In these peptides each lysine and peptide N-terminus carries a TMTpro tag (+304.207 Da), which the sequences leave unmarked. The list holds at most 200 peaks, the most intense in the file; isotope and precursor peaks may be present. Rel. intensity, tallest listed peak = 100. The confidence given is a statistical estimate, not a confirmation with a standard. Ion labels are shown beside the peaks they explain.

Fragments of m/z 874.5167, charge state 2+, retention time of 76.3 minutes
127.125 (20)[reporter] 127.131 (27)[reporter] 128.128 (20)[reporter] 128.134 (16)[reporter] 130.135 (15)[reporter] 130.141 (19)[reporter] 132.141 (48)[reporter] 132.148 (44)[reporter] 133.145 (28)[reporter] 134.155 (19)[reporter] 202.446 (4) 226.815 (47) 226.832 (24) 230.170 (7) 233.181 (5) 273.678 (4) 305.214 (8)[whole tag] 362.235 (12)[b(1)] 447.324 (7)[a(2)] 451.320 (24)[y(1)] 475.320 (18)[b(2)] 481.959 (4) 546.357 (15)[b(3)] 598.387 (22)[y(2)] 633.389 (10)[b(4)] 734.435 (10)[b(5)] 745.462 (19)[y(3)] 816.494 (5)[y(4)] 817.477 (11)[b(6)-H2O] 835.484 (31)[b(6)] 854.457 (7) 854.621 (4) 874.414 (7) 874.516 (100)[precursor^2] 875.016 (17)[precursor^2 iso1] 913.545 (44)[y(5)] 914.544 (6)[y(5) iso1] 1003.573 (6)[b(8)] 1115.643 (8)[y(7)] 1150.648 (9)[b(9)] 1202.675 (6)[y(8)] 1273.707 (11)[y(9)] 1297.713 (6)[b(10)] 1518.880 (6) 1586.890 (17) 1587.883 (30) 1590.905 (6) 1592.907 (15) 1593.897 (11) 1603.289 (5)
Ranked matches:
1. GIASTTPAFFK [firm]
Elemental formula: C70[13C]14H132N14[15N]4O21; Monoisotopic mass: 1747.0166 Da; Precursor error: +1.3 ppm; Explained intensity: 77%; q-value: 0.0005; Protein's organism: Bdellovibrio bacteriovorus; Stretches of unproven order: none

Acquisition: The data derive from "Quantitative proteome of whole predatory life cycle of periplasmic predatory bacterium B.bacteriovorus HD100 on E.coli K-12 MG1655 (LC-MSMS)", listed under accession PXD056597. The analysed material came from Bdellovibrio bacteriovorus HD100. Experimental condition: strain: HD100 and K-12 MG1655; material: cell pellet; genotype: wild type; medium: Ca/HEPES buffer. Enzyme: trypsin. Measurements were performed with Orbitrap Fusion Lumos as the instrument.